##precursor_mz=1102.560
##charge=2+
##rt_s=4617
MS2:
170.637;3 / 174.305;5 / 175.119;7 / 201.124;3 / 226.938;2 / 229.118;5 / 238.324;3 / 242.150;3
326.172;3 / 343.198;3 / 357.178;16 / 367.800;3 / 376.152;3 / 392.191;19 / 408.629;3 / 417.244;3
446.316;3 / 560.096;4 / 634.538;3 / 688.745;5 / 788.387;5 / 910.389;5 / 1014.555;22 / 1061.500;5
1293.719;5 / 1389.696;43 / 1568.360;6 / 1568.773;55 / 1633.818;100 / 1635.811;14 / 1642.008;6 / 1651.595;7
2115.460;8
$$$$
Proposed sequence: VEQLTPFPYDLIQQDLER - 0.90
Molecular formula: C100H154N24O32 | Matched intensity: 56% | Bonds covered: 8 of 17 | Protein match: 2-oxoglutarate dehydrogenase complex component E1 (A0A3Q0KF78) | Taxon: Schistosoma mansoni | Precursor neutral mass: 2203.105 Da | Order not fixed by the main ion series: V1-E2, L4-T5, P6-F7, P8-D10, Q13-D15, L16-E17
Peaks accounted for:
- y1, 175.12
- a2, 201.12
- b2, 229.12
- internal-QL, 242.15
- internal-QLT, 343.20
- b3, 357.18
- internal-PYD, 376.15
- y3, 417.24
- y6, 788.39
- y8, 1014.56
- y11, 1389.70
- y13, 1633.82

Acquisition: The sample material stems from Schistosoma mansoni. Recorded for this sample: material: esophageal fragment; time: adult, 45 days after mouse infection. Cleavage enzyme: trypsin.